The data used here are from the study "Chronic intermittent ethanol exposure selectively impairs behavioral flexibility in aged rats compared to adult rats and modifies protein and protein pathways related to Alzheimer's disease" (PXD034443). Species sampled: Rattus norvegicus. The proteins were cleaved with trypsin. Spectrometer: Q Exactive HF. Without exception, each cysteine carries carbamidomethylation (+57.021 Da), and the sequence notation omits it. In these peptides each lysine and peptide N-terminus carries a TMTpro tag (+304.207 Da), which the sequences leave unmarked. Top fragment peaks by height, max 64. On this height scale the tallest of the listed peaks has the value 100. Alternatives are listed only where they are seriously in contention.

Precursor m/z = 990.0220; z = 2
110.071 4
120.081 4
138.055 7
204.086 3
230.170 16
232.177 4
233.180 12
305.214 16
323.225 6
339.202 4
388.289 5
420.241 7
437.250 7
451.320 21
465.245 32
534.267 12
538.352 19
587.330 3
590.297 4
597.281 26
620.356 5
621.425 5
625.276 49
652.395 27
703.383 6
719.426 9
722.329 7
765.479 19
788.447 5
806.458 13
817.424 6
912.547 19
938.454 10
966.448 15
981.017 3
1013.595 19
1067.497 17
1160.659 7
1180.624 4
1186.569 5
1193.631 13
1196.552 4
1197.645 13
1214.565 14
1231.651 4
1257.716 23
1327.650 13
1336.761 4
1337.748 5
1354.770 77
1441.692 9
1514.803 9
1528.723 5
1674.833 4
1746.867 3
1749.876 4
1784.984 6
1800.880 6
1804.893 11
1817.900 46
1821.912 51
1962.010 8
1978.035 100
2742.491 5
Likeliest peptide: CCPPFTFLNSK - 0.99
PTMs: only the fixed ones; Calculated monoisotopic mass: 1978.0302 Da; Precursor mass error: -0.4 ppm; Share of listed intensity explained: 56%; Bonds covered: 10 of 10; Source protein: Myelin-associated oligodendrocyte basic protein (Mobp, Q63327); Organism: Rattus norvegicus; Precursor neutral mass: 1978.029 Da
Peak assignments: [(1354.770, "y9"), (625.276, "b2"), (465.245, "b1"), (652.395, "y3"), (597.281, "a2"), (1257.716, "y8"), (451.320, "y1"), (765.479, "y4"), (912.547, "y5"), (538.352, "y2"), (1013.595, "y6"), (1067.497, "b6"), (305.214, "cleaved tag"), (966.448, "b5"), (1214.565, "b7"), (1327.650, "b8"), (938.454, "a5"), (1441.692, "b9"), (1514.803, "y10"), (437.250, "a1"), (722.329, "b3"), (1160.659, "y7"), (703.383, "internal PPFTFL"), (1186.569, "a7"), (1337.748, "y9-NH3"), (620.356, "y8-H2O 2+"), (1528.723, "b10"), (1196.552, "b7-H2O"), (120.081, "immonium F"), (1336.761, "y9-H2O"), (590.297, "internal PPFTF"), (981.017, "p-H2O 2+")]